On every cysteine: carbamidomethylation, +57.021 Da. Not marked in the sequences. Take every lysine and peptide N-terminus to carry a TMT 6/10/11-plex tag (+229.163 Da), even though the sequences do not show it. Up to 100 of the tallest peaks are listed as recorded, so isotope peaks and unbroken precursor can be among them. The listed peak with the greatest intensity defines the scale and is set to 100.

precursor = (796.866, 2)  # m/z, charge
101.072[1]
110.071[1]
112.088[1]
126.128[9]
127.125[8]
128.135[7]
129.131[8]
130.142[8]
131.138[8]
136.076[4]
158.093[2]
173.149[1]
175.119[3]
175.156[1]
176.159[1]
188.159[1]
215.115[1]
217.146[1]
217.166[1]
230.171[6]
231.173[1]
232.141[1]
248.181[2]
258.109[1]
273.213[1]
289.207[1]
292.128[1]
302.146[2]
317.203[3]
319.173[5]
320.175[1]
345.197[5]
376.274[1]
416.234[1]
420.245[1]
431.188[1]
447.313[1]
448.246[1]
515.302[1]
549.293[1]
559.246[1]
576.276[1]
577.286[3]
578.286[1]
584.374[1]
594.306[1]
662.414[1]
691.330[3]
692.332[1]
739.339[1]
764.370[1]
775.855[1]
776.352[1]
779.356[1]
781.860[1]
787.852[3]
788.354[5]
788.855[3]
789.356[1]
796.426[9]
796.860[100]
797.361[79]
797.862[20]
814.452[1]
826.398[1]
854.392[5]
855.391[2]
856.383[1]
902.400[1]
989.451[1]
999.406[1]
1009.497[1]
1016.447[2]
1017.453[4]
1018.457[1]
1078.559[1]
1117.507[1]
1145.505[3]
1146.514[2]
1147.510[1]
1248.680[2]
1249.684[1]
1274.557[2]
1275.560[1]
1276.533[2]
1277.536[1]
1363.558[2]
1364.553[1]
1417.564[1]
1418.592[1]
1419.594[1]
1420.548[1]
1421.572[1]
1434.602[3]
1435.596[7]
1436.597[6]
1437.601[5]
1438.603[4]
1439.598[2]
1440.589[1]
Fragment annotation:
  175.119 y1
  232.141 y2
  319.173 y3
  576.276 y5
  739.339 y6
  902.400 y7
  1016.447 y8
  1276.533 y10
  317.203 b1
  448.246 b2
  577.286 b3
  691.330 b4
  854.392 b5
  1017.453 b6
  1145.505 b7
  1274.557 b8
  158.093 y1-NH3
  215.115 y2-NH3
  302.146 y3-NH3
  431.188 y4-NH3
  559.246 y5-NH3
  999.406 y8-NH3
  289.207 a1
  420.245 a2
  549.293 a3
  826.398 a5
  787.852 p-H2O 2+
  788.354 p-NH3 2+
  796.860 p 2+
  258.109 internal QE
  292.128 internal YQ
  101.072 immonium Q
  112.088 immonium R-NH3
  136.076 immonium Y
  230.171 whole tag
  126.128 tag reporter
  127.125 tag reporter
  128.135 tag reporter
  129.131 tag reporter
  130.142 tag reporter
  131.138 tag reporter
  231.173 whole tag iso1
  320.175 y3 iso1
  578.286 b3 iso1
  692.332 b4 iso1
  788.855 p-NH3 2+ iso1
  789.356 p-NH3 2+ iso2
  797.361 p 2+ iso1
  797.862 p 2+ iso2
  855.391 b5 iso1
  1018.457 b6 iso1
  1146.514 b7 iso1
  1147.510 b7 iso2
  1275.560 b8 iso1
  1277.536 y10 iso1
Candidate: SMENYYQESGR (very strong)
Modifications: only the fixed ones; Elemental formula: C64[13C]4H102N17[15N]O24S; Calculated mass: 1591.7140 Da; Matched intensity: 84%; Backbone bonds with an ion: 10 of 10; Precursor neutral mass: 1591.717 Da

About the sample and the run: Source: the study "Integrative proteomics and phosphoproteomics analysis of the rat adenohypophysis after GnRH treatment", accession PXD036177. Sample species: Rattus norvegicus. Recorded for this sample: material: adenohypophysis; multiplexed conditions: negative control and GnRH (gonadorelin) treated. Protease used: trypsin. Instrument: Q Exactive HF, HCD.